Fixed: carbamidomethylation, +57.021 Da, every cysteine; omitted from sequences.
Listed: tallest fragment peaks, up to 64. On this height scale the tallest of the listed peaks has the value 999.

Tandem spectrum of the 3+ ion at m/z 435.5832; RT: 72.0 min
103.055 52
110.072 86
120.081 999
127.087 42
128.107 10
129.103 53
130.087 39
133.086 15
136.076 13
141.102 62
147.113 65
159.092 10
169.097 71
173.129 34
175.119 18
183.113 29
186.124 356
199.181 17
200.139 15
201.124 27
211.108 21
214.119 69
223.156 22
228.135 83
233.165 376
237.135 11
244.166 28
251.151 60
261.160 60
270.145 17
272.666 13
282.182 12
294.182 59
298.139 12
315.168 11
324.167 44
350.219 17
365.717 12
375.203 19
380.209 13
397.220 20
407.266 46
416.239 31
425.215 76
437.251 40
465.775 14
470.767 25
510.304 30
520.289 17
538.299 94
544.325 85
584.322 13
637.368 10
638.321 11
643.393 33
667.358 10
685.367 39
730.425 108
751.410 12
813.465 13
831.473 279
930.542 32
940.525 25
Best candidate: FLNVTSVHLFK
Match confidence: almost certain, 99%
Formula: C63H97N15O15; Intensity explained: 82%; Bond coverage: 9 of 10; Protein match: Coagulation factor XIII A chain (F13A1, P00488); Residues: 45-55; Organism: Homo sapiens; Neutral mass: 1303.728 Da; Order taken from the database: F1-L2
Fragment ions: imm(H) at 110.072 | imm(F) at 120.081 | y1-H2O at 129.103 | y1-NH3 at 130.087 | y1 at 147.113 | internal-VT-CO at 173.129 | internal-VT-H2O at 183.113 | internal-NV-CO at 186.124 | internal-LN-CO at 200.139 | internal-VT at 201.124 | internal-NV at 214.119 | internal-HL-CO at 223.156 | internal-LN at 228.135 | a2 at 233.165 | internal-VH at 237.135 | internal-HL at 251.151 | b2 at 261.160 | y4^2+ at 272.666 | y2 at 294.182 | internal-NVT at 315.168 | internal-SVH at 324.167 | internal-VHL at 350.219 | y6^2+ at 365.717 | b3 at 375.203 | y3 at 407.266 | y7^2+ at 416.239 | internal-TSVH at 425.215 | internal-SVHL at 437.251 | y8^2+ at 465.775 | y4 at 544.325 | y5 at 643.393 | y6 at 730.425 | y7-H2O at 813.465 | y7 at 831.473 | y8 at 930.542

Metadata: Taxonomy: Homo sapiens. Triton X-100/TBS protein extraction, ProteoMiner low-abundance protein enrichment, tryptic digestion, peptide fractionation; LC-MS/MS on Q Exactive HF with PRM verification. Experimental condition: material: kidney tissue; method: LC-MS/MS, Q Exactive HF. Ion dissociation was performed by HCD.